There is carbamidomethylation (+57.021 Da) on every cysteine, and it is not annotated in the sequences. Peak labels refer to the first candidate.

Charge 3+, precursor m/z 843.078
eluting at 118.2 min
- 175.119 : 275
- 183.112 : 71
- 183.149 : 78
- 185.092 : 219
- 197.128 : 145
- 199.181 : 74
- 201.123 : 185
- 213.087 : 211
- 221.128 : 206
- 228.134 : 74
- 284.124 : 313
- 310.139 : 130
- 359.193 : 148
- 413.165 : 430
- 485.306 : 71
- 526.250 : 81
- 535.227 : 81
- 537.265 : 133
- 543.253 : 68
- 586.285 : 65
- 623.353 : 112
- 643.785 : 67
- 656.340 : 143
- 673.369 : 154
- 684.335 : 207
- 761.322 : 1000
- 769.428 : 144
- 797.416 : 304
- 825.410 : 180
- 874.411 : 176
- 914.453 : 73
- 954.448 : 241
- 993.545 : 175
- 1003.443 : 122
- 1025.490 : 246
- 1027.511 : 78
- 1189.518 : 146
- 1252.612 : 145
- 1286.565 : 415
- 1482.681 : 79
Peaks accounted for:
y1 175.119
y4 535.227
y6 761.322
y7 874.411
y8 1003.443
y10 1189.518
y11 1286.565
y11(2+) 643.785
y13 1482.681
b9-H2O 1027.511
a2 221.128
internal-PGE 284.124
internal-PPD 310.139
internal-PGEE 413.165
internal-PGEEL 526.250
internal-PPDLN 537.265
internal-PPDLNF 684.335
Match: TFPPDLNFLPVPGEELPEECAR 0.90
Modified residues: only the fixed ones | Molecular formula: C114H171N27O36S | Intensity explained: 54% | Bond coverage: 8 of 21 | Source protein: Clustered mitochondria protein homolog (CLUH, O75153) | Residues: 569-590 | Neutral mass: 2526.212 Da | Order taken from the database: T1-L9, P10-V11, G13-E14, P17-E18, E19-A21

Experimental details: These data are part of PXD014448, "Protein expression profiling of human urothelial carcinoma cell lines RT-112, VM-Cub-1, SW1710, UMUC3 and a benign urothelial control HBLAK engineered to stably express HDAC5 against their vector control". The sample analysed here came from Homo sapiens. Sample details: strain: UM-UC-3; material: cultured cells; genotype: empty vector control; health: urothelial carcinoma; medium: DMEM GlutaMAX with 10% fetal calf serum. Digest: trypsin. Which instrument and fragmentation? Q Exactive and HCD.